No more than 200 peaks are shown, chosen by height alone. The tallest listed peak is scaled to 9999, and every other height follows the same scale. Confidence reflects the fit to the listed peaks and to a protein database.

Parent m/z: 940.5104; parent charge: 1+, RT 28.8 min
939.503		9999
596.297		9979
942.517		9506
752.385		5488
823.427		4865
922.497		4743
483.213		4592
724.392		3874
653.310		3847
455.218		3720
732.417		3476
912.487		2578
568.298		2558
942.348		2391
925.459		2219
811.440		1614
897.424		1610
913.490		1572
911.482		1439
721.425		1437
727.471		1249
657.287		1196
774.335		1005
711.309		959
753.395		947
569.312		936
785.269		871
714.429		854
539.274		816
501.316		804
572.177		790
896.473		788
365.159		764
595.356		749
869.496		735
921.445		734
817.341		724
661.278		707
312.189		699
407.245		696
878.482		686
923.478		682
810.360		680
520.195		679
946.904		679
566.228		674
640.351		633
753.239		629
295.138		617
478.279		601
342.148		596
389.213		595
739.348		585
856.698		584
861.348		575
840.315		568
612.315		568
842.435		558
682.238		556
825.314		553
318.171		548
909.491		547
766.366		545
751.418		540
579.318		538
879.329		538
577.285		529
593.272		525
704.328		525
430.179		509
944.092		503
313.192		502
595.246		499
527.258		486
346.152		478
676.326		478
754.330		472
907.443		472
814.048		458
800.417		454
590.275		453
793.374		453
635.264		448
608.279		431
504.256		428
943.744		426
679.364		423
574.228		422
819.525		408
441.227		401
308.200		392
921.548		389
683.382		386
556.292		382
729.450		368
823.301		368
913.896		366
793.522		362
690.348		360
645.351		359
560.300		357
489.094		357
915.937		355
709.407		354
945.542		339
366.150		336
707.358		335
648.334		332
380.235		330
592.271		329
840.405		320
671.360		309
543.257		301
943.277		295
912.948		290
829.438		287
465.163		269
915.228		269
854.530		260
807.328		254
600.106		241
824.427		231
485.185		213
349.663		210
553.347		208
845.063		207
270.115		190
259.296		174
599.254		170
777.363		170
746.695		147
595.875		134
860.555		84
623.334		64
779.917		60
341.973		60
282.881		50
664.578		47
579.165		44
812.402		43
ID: (pyro)-QPHHIGVAV
Confidence: secure, 99%
Elemental formula: C43H65N13O11 | Monoisotopic mass: 939.4927 Da | Intensity explained: 37% | Bond coverage: 7 of 8 | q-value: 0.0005 | Protein match: Nuclear factor 1 C-type (NFIC, P08651) | Position in protein: 165-173 | Organism: Homo sapiens | Precursor neutral mass: 939.503 Da
Annotated peaks: 595.356: y6, 732.417: y7, 346.152: b3, 483.213: b4, 596.297: b5, 653.310: b6, 752.385: b7, 823.427: b8, 455.218: a4, 568.298: a5, 724.392: a7, 922.497: precursor-H2O, 923.478: precursor-NH3, 407.245: int. HIGV, 753.395: b7 13C, 824.427: b8 13C

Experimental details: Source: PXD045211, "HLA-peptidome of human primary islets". The specimen is from Homo sapiens. Sample conditions: material: pancreatic islets; clinical group: non-diabetic donor; treatment: none (untreated); extract: HLA class I-bound peptides (W6/32 immunoprecipitation). Digestion enzyme: none used. The data come from timsTOF SCP.